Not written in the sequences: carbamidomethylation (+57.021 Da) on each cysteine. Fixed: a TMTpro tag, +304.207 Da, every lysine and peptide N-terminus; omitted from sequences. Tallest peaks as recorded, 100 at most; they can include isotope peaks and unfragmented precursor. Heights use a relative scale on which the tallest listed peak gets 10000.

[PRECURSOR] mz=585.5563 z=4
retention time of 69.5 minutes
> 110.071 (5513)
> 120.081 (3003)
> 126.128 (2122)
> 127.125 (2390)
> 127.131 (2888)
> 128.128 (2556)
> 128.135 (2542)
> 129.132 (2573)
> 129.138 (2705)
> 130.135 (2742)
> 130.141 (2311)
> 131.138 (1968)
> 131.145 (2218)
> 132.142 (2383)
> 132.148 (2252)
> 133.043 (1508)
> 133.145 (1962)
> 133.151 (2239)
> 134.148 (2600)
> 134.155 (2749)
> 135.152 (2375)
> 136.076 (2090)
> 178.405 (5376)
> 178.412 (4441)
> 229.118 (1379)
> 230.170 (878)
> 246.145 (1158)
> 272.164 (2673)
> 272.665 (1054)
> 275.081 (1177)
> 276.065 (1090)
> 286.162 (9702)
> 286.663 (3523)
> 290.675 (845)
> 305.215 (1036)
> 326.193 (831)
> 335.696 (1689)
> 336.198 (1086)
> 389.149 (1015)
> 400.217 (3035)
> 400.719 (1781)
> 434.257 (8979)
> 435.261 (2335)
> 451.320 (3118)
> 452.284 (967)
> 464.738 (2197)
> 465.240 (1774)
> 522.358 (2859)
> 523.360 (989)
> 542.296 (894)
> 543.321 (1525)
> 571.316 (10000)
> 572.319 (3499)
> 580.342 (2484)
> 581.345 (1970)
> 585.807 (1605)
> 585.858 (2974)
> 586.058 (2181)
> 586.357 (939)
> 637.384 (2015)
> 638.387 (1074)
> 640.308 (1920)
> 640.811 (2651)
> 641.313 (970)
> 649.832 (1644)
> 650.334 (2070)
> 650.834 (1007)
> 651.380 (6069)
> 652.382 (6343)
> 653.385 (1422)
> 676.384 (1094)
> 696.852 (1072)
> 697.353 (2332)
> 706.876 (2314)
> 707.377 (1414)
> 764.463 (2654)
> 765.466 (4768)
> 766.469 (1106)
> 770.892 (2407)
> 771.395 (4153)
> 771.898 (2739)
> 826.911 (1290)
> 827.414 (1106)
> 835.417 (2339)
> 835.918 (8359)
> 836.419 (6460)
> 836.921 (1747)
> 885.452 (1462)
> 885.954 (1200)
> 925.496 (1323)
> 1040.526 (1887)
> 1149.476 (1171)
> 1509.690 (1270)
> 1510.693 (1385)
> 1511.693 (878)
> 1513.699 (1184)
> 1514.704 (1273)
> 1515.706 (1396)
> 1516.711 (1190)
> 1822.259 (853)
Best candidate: EHVEEISELFYDAK + a sodium ion in place of a proton (+21.982 Da) (site open) 90%
From protein: RuvB-like 1 (RUVBL1, Q9Y265) | Observed mass: 2338.196 Da
Peak annotations: imm H (110.071) | imm F (120.081) | reporter (126.128) | reporter (127.125) | reporter (127.131) | reporter (128.128) | reporter (128.135) | reporter (129.132) | reporter (129.138) | reporter (130.135) | reporter (130.141) | reporter (131.138) | reporter (131.145) | reporter (132.142) | reporter (132.148) | reporter (133.145) | reporter (133.151) | reporter (134.148) | reporter (134.155) | reporter (135.152) | imm Y (136.076) | int. VE (229.118) | b2²⁺ (286.162) | b2²⁺+i (286.663) | intact tag (305.215) | b3²⁺ (335.696) | b3²⁺+i (336.198) | b4²⁺ (400.217) | b4²⁺+i (400.719) | b1 (434.257) | b1+i (435.261) | y1 (451.320) | b5²⁺ (464.738) | b5²⁺+i (465.240) | y2 (522.358) | y2+i (523.360) | a2 (543.321) | b2 (571.316) | b2+i (572.319) | y3 (637.384) | y3+i (638.387) | b8²⁺ (640.308) | b8²⁺+i (640.811) | b8²⁺+2i (641.313) | y8²⁺ (649.832) | y8²⁺+i (650.334) | y8²⁺+2i (650.834) | b9²⁺ (696.852) | y10²⁺ (770.892) | y10²⁺+i (771.395) | y10²⁺+2i (771.898) | y11-NH3²⁺ (826.911) | y11-NH3²⁺+i (827.414) | y11²⁺ (835.417)

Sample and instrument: The sample is from Homo sapiens. Sample conditions: strain: HCT116; material: cell lysate; extract: soluble fraction after 48-58 °C heat gradient; multiplexed treatments: water control, O-acetyl-ADP-ribose, ADP-ribose, nicotinamide, NAD, AMP (1 mM each). Digest: trypsin. Mass spectrometer: Orbitrap Fusion Lumos. Fragmentation method: HCD.